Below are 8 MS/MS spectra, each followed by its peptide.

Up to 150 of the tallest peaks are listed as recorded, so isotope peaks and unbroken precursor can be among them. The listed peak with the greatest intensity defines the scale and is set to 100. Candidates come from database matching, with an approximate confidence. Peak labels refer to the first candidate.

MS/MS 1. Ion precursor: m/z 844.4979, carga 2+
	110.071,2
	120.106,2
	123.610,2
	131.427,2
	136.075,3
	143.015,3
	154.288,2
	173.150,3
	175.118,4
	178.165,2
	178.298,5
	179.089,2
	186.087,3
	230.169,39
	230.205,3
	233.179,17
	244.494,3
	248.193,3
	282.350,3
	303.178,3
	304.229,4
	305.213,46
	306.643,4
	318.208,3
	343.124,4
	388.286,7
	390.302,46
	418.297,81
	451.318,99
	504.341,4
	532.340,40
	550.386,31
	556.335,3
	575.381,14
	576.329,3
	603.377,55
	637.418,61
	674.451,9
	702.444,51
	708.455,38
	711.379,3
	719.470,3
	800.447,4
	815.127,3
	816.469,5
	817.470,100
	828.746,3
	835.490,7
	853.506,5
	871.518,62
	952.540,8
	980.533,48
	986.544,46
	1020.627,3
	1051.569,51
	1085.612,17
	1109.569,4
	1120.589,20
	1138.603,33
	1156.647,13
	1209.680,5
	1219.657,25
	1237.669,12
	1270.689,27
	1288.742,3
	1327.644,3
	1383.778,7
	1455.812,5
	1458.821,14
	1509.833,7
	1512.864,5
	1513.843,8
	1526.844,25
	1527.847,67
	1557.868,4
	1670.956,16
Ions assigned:
136.075 immonium Y
186.087 int. NA
305.213 cleaved tag
390.302 a1
418.297 b1
451.318 y1
504.341 a2
532.340 b2
550.386 y2
575.381 a3
603.377 b3
637.418 y3
674.451 a4
702.444 b4
708.455 y4
800.447 b5-NH3
817.470 b5
835.490 prec-H2O++
853.506 y5-H2O
871.518 y5
952.540 a6
980.533 b6
986.544 y6
1051.569 b7
1085.612 y7
1120.589 b8-H2O
1138.603 b8
1156.647 y8
1209.680 a9
1219.657 b9-H2O
1237.669 b9
1270.689 y9
Proposed peptide: (tmtpro)-INAVDYASVK(tmtpro) 99%
Precursor error: +0.6 ppm; Share of listed intensity explained: 77%; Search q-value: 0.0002; Protein match: Putative protein-lysine deacylase ABHD14B (Abhd14b, Q8VCR7); Residues the ladder does not order: none

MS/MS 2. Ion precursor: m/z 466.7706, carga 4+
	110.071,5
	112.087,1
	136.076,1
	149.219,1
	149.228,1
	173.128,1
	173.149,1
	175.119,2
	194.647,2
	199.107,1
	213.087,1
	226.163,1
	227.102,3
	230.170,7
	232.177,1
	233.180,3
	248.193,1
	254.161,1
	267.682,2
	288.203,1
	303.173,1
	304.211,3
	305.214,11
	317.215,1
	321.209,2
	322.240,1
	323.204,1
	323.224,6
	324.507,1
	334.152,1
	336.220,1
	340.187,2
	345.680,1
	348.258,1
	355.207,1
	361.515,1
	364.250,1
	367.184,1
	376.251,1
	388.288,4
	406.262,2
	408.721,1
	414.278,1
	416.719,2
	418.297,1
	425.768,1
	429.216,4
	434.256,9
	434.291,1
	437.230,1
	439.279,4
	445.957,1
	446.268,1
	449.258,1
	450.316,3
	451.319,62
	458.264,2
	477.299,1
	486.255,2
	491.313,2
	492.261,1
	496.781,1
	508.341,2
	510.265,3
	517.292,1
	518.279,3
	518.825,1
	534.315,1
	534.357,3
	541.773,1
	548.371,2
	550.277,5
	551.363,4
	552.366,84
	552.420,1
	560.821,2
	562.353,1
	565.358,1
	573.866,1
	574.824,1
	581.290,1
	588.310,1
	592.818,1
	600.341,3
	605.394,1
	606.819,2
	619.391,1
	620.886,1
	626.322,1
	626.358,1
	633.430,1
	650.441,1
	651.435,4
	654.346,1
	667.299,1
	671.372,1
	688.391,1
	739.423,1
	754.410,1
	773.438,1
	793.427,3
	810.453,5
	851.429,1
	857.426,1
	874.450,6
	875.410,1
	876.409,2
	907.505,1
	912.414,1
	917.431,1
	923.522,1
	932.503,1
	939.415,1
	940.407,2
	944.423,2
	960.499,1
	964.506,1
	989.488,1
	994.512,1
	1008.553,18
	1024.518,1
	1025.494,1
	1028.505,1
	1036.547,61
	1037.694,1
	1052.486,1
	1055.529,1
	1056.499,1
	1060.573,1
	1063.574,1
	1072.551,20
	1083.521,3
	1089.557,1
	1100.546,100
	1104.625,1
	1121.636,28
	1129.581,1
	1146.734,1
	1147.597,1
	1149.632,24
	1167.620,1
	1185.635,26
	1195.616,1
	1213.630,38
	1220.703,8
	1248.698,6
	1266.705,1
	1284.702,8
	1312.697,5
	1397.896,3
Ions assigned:
110.071 immonium H
112.087 immonium R-NH3
199.107 int. PE-CO
226.163 y1++
227.102 int. PE
254.161 int. RP
267.682 y2-H2O++
305.214 cleaved tag
317.215 y3-H2O++
324.507 b5+++
340.187 int. PEL
406.262 a1
429.216 b4-NH3++
434.256 b1
434.291 y1-NH3
451.319 y1
486.255 b5++
517.292 b2-CH4SO
534.357 y2-H2O
541.773 b6-H2O++
552.366 y2
573.866 y7++
581.290 b2
633.430 y3-H2O
651.435 y3
810.453 b4-CH4SO
857.426 b4-NH3
874.450 b4
907.505 b5-CH4SO
1036.547 b6-CH4SO
1072.551 a6
1083.521 b6-NH3
1100.546 b6
1149.632 b7-CH4SO
1185.635 a7
1195.616 b7-H2O
1213.630 b7
1248.698 b8-CH4SO
1284.702 a8
1312.697 b8
Proposed peptide: (tmtpro)-EM(ox)HRPELVTK(tmtpro) 99%
Precursor error: -0.0 ppm; Share of listed intensity explained: 72%; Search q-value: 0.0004; Protein match: N-alpha-acetyltransferase 25, NatB auxiliary subunit (Naa25, Q8BWZ3); Residues the ladder does not order: none

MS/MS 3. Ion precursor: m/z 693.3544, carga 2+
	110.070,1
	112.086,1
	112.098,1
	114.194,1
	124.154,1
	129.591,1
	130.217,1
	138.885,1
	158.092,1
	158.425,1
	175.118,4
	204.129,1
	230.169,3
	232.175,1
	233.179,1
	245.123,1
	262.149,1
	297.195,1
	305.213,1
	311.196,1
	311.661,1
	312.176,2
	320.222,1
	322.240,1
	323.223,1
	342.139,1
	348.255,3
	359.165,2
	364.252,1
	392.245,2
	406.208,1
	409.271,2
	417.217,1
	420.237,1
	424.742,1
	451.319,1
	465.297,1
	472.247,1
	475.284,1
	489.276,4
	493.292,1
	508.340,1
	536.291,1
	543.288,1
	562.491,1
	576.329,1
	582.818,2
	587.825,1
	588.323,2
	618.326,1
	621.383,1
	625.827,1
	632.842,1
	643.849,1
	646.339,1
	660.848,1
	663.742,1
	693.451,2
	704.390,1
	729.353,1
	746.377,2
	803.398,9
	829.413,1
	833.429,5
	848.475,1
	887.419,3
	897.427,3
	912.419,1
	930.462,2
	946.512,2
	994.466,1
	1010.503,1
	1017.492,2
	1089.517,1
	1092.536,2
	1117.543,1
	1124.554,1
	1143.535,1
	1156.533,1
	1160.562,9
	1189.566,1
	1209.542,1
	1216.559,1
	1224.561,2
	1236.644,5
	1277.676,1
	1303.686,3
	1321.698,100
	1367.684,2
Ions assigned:
112.086 immonium R-NH3
158.092 y1-NH3
175.118 y1
245.123 y2-NH3
262.149 y2
305.213 cleaved tag
359.165 y3-NH3
364.252 a1
392.245 b1
465.297 a2
472.247 y4-NH3
475.284 b2-H2O
489.276 y4
493.292 b2
576.329 b3-CH4SO
704.390 b4-CH4SO
729.353 y6-NH3
746.377 y6
829.413 y7-CH4SO
833.429 b5-CH4SO
897.427 b5
930.462 y8-CH4SO
946.512 b6-CH4SO
994.466 y8
1010.503 b6
1124.554 b7
Proposed peptide: (tmtpro)-STM(ox)QELNSR 90%
Precursor error: +0.1 ppm; Share of listed intensity explained: 18%; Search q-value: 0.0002; Protein match: Keratin, type I cytoskeletal 9 (KRT9, P35527); Residues the ladder does not order: Q4-E5

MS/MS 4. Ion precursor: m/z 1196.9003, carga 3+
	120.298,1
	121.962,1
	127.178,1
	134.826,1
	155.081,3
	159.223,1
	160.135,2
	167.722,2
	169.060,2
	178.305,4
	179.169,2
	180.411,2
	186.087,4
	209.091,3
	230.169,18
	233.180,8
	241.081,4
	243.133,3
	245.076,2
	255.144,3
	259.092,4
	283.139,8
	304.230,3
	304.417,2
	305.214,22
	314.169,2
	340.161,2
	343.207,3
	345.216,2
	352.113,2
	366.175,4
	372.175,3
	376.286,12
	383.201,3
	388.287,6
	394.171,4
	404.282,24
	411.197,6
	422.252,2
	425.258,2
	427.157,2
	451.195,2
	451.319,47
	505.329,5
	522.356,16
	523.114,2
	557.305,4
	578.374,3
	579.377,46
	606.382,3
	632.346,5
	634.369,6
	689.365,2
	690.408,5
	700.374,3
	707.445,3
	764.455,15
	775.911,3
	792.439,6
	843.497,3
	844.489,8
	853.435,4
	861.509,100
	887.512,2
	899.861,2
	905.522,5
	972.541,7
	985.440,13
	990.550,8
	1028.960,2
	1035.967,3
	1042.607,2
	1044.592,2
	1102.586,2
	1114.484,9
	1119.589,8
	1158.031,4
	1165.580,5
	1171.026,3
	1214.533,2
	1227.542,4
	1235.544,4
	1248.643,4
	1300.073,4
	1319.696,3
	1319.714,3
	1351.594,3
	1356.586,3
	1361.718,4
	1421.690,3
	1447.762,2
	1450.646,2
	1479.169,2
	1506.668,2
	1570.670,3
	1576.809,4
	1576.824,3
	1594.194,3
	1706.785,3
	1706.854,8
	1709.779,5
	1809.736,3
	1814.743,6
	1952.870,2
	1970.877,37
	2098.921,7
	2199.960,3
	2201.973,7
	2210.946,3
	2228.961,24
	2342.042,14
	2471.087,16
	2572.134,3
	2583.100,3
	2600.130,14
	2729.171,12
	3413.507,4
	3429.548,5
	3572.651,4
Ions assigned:
155.081 int. PG
186.087 int. GQ
241.081 int. EE-H2O
243.133 int. EL
245.076 int. DE
259.092 int. EE
283.139 int. PGQ
305.214 cleaved tag
340.161 int. PGQG
372.175 int. EEL
376.286 a1
404.282 b1
411.197 int. PGQGA
451.319 y1
505.329 b2
522.356 y2
523.114 int. EEC[+45.9877]D
579.377 y3
606.382 a3
634.369 b3
690.408 y4-NH3
764.455 y5
792.439 b5
844.489 y6-NH3
853.435 b12++
861.509 y6
887.512 b6-H2O
905.522 b6
972.541 y7-H2O
985.440 b14++
990.550 y7
1044.592 b7-NH3
1114.484 b16++
1119.589 y8
1171.026 b17++
1235.544 b18++
1248.643 y9
1300.073 b19++
1319.714 b9
1361.718 y10
1447.762 b10
1576.809 b11
2098.921 b15
2210.946 b16-NH3
Proposed peptide: [+304.2071]-VTEGTIREEQEEC[+45.9877]DEELEEEPGQGAK[+304.2071] 90%
Protein match: Band 4.1-like protein 2 (Epb41l2, O70318)

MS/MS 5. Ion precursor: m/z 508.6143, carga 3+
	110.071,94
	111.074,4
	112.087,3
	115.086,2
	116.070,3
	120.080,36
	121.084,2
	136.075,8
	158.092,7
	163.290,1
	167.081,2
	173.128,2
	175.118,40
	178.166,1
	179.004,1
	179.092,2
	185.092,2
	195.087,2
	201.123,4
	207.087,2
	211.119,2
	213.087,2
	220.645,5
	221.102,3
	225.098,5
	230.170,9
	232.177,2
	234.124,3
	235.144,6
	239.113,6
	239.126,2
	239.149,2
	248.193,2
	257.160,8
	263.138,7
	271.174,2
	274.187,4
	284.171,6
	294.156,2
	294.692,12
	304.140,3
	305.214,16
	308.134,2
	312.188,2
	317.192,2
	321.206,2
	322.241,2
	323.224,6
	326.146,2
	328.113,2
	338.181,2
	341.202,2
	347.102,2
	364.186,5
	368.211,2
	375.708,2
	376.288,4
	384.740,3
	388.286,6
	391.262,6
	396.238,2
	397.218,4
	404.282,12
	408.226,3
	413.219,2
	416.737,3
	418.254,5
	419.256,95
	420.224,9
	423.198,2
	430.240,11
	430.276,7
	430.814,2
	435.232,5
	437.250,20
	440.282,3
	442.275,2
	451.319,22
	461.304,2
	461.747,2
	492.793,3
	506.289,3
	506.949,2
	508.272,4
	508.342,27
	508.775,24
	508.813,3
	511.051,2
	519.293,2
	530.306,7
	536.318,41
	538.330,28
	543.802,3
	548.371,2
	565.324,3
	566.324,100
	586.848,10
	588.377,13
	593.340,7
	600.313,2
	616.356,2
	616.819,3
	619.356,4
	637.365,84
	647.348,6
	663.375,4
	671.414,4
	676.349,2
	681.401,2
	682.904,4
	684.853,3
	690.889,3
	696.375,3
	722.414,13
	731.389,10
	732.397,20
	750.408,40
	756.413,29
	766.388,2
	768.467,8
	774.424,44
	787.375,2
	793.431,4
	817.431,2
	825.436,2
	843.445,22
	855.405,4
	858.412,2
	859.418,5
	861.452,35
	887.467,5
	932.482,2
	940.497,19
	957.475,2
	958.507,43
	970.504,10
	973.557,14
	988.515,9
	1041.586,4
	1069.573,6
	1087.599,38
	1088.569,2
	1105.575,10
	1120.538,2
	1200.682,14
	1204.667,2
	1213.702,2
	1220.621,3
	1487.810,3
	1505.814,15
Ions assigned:
110.071 immonium H
111.074 immonium H isotope
112.087 immonium R-NH3
120.080 immonium F
121.084 immonium F isotope
136.075 immonium Y
158.092 y1-NH3
167.081 int. PS-H2O
173.128 int. TV-CO
175.118 y1
185.092 int. PS
201.123 int. TV
207.087 int. SH-H2O
211.119 int. HT-CO
221.102 int. HT-H2O
225.098 int. SH
235.144 int. VY-CO
239.113 int. HT
257.160 y2-NH3
263.138 int. VY
274.187 y2
305.214 cleaved tag
308.134 int. SHT-H2O
326.146 int. SHT
338.181 int. HTV
364.186 int. TVY
391.262 a1
419.256 b1
420.224 y3-NH3
423.198 int. PSHT
435.232 b5-H2O++
437.250 y3
519.293 y4-NH3
536.318 y4
538.330 a2
566.324 b2
616.819 b8-H2O++
619.356 y5-H2O
637.365 y5
663.375 b3
722.414 a4
732.397 b4-H2O
750.408 b4
756.413 y6-H2O
774.424 y6
843.445 y7-H2O
861.452 y7
887.467 b5
940.497 y8-H2O
958.507 y8
970.504 b6-H2O
988.515 b6
1069.573 b7-H2O
1105.575 y9
Proposed peptide: (tmtpro)-NFPSHTVYVR 99%
Precursor error: -0.4 ppm; Share of listed intensity explained: 68%; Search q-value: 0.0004; Protein match: Titin (Ttn, A2ASS6); Residues the ladder does not order: none

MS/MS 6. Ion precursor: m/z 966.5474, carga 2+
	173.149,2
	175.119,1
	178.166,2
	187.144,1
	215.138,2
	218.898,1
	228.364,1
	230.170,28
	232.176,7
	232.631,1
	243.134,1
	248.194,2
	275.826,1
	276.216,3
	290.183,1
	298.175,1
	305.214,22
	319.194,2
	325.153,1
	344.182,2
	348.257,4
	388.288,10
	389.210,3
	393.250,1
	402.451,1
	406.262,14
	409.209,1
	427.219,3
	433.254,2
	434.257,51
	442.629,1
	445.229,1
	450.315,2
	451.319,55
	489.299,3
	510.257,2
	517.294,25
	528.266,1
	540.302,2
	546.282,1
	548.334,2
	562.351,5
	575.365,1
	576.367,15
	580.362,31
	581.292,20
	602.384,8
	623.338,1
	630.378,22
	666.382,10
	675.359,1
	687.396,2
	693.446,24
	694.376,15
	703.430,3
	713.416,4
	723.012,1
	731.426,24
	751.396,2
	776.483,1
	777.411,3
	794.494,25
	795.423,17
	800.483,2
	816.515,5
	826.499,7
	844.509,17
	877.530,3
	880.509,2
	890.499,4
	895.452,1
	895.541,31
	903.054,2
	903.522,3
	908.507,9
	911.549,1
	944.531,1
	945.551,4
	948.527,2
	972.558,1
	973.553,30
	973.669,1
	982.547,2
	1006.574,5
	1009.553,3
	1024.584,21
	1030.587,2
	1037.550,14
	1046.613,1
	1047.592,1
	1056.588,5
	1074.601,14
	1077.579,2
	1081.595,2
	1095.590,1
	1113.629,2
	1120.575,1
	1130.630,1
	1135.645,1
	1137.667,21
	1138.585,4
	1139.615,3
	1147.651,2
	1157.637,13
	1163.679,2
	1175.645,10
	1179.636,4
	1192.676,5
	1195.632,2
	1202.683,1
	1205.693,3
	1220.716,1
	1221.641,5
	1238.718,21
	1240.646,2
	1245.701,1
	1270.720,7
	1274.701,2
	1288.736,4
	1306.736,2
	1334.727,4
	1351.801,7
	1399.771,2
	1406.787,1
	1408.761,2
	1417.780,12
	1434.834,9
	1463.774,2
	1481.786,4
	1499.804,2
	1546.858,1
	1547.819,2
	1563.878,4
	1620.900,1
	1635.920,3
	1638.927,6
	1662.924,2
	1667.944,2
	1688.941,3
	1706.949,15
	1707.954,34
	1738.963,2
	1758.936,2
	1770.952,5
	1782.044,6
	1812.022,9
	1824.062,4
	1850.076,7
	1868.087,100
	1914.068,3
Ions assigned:
187.144 int. IT-CO
215.138 int. IT
243.134 int. LE
305.214 cleaved tag
344.182 int. TLE
406.262 a1
434.257 b1
445.229 int. TLET
451.319 y1
517.294 b2-CH4SO
562.351 y2-H2O
580.362 y2
581.292 b2
630.378 b3-CH4SO
666.382 a3
693.446 y3
694.376 b3
731.426 b4-CH4SO
776.483 y4-H2O
777.411 b4-H2O
794.494 y4
795.423 b4
844.509 b5-CH4SO
877.530 y5-H2O
880.509 a5
890.499 b5-H2O
895.541 y5
908.507 b5
973.553 b6-CH4SO
1006.574 y6-H2O
1009.553 a6
1024.584 y6
1037.550 b6
1074.601 b7-CH4SO
1137.667 y7
1175.645 b8-CH4SO
1220.716 y8-H2O
1221.641 b8-H2O
1238.718 y8
1288.736 b9-CH4SO
1334.727 b9-H2O
1351.801 y9
1417.780 b10-CH4SO
1434.834 y10-CH4SO
1463.774 b10-H2O
Proposed peptide: (tmtpro)-EM(ox)ITLETTLEK(tmtpro) 99%
Precursor error: +1.0 ppm; Share of listed intensity explained: 58%; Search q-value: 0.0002; Protein match: V-type proton ATPase 116 kDa subunit a 4 (Atp6v0a4, Q920R6); Residues the ladder does not order: none

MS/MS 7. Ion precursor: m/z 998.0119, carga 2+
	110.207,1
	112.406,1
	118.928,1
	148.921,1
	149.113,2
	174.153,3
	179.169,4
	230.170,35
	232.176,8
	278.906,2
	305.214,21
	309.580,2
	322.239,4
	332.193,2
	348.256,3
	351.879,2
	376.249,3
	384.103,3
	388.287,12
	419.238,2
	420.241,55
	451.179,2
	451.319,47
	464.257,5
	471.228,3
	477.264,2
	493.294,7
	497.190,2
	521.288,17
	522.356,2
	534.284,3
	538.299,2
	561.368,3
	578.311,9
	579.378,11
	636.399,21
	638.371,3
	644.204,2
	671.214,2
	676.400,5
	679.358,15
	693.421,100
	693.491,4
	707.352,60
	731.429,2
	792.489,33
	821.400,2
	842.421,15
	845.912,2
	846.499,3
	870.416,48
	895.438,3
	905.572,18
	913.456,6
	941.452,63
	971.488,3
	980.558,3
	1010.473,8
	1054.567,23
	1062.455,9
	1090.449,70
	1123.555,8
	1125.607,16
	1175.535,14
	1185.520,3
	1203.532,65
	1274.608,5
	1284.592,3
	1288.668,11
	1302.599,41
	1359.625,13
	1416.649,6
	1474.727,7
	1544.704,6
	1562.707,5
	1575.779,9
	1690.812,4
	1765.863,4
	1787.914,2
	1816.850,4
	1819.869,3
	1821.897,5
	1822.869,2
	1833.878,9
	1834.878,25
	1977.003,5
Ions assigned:
305.214 cleaved tag
384.103 int. YAC[+45.9877]
420.241 b1
451.179 int. TGEY
451.319 y1
493.294 a2
497.190 int. YAC[+45.9877]L
521.288 b2
561.368 y2-H2O
578.311 b3
579.378 y2
636.399 y3
676.400 y4-NH3
679.358 a4
693.421 y4
707.352 b4
792.489 y5
842.421 a5
870.416 b5
905.572 y6
913.456 a6
941.452 b6
1054.567 y7
1062.455 a7
1090.449 b7
1125.607 y8
1175.535 a8
1185.520 b8-H2O
1203.532 b8
1274.608 a9
1284.592 b9-H2O
1288.668 y9
1302.599 b9
1359.625 b10
1416.649 b11
1474.727 y11
1544.704 b12
1575.779 y12
Proposed peptide: [+304.2071]-DTGEYAC[+45.9877]LVGGQK[+304.2071] 90%
Protein match: Obscurin (Obscn, A2AAJ9)

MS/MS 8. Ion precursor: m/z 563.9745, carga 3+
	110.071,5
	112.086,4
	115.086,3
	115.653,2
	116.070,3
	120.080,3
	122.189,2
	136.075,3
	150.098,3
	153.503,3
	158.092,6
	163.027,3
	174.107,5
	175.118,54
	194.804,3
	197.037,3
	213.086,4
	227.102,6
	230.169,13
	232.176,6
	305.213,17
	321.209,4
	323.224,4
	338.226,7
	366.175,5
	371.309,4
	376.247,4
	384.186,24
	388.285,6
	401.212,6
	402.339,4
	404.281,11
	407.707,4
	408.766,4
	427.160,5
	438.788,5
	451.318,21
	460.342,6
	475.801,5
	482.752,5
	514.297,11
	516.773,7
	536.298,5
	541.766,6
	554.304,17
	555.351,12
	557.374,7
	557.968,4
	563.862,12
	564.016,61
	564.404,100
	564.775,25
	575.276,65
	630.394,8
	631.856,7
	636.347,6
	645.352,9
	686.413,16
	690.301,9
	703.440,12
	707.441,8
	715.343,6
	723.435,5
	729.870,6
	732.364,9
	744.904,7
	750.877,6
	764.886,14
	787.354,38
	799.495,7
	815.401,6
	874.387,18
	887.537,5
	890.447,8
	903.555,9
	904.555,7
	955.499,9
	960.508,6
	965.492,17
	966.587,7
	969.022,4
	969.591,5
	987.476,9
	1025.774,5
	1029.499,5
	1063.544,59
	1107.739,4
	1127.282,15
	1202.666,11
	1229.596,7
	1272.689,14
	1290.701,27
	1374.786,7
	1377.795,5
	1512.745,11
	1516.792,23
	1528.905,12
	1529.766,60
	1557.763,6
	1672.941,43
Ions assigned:
112.086 immonium R-NH3
158.092 y1-NH3
175.118 y1
305.213 cleaved tag
384.186 y3-NH3
401.212 y3
408.766 b4++
557.374 b2-NH3
557.968 prec-H2O+++
575.276 y5
636.347 b9-H2O++
645.352 b9++
686.413 b3-NH3
690.301 y6
703.440 b3
787.354 y7
799.495 b4-NH3
874.387 y8
903.555 b5
904.555 b5 isotope
987.476 y9
1202.666 b8
1229.596 y11
Proposed peptide: (tmtpro)-RLEISPDSSPER 99%
Precursor error: -0.1 ppm; Share of listed intensity explained: 29%; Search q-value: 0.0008; Protein match: Plakophilin-2 (Pkp2, Q9CQ73); Residues the ladder does not order: L2-E3, P10-E11

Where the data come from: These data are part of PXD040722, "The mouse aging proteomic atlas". The specimen is from Mus musculus. Proteins were digested with trypsin. The data come from Orbitrap Fusion Lumos.